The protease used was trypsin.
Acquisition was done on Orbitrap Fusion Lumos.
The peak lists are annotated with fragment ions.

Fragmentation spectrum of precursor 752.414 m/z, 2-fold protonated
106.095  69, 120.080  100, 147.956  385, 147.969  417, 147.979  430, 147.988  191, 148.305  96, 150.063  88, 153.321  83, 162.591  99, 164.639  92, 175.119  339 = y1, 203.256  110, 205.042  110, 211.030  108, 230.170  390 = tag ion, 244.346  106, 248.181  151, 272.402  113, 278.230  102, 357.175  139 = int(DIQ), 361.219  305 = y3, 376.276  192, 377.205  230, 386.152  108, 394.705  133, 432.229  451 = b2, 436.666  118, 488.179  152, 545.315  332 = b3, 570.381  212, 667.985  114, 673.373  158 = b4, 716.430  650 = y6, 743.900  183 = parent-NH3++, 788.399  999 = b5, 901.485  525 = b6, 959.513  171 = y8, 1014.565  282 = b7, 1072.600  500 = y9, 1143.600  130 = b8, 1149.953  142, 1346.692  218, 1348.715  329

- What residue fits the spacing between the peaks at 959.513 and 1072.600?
  Taking the difference yields 113.087, in agreement with leucine or isoleucine (L/I), residue mass 113.084.

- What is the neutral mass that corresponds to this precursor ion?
  The expression (m/z − 1.00728) × 2 evaluates to 1502.813 Da.

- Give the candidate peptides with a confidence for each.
  [TMT6plex]-SDIQDLLESVR (very high, 99%)

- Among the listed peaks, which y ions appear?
  y1, y3, y6, y8 and y9.